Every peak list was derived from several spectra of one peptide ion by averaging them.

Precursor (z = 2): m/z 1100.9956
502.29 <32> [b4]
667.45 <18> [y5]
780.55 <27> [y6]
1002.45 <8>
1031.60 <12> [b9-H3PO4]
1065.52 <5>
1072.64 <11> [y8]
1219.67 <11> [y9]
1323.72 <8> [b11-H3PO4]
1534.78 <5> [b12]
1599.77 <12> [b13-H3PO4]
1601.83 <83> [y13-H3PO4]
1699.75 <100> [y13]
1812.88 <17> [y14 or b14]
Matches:
  FLQIPS[+79.9663]ESFYELYDQNK, 55%
  FLQIPSES[+79.9663]FYELYDQNK, 30%
Too few site-determining ions to place the modification firmly.

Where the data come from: The specimen is from Plasmodium falciparum. Fragmentation was carried out by CID. Fragment tolerance: 0.5 m/z.